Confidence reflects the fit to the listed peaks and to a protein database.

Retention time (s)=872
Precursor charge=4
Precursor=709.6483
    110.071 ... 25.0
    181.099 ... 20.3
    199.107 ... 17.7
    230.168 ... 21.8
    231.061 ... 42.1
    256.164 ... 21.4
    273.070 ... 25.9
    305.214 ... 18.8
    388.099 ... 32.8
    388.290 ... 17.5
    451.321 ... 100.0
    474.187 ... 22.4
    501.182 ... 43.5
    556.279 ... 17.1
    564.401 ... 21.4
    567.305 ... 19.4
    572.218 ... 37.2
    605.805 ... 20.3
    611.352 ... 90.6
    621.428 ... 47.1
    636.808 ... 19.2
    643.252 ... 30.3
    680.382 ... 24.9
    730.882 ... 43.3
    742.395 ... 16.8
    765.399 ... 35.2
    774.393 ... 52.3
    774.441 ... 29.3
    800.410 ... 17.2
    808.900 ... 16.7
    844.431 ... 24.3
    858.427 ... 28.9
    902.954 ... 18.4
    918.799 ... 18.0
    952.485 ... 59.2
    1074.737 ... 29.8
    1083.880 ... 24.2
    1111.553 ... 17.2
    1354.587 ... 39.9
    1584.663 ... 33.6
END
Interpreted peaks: 110.07 H immonium | 305.21 intact tag | 451.32 y_1 | 564.40 y_2 | 567.31 b_2 | 621.43 y_3 | 680.38 b_3 | 730.88 b_10++ | 765.40 b_11-H2O++ | 774.39 b_11++ | 858.43 b_12-H2O++ | 902.95 b_13++ | 952.49 b_14++ | 1111.55 b_7
Candidate: [TMTpro]-MMITSQDVLHSWAVPTLGLK[TMTpro]
Estimated confidence: 0.99
Runners-up: n/a
Mods: a TMTpro tag on the N-terminus and a TMTpro tag on K20 | Chemical formula: C116[13C]14H213N27[15N]4O34S2 | Precursor error: -1.5 ppm | Explained intensity: 41% | Bond coverage: 10 of 19 | Precursor neutral mass: 2834.564 Da

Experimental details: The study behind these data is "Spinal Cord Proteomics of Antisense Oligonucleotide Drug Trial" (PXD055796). Taxon: Homo sapiens. Conditions of this sample: run type: fraction series; material: spinal cord tissue; extract: high-pH reversed-phase peptide fraction; fraction: 49. Peptides were generated by digestion with trypsin. How were the spectra acquired? On Orbitrap Astral, using HCD.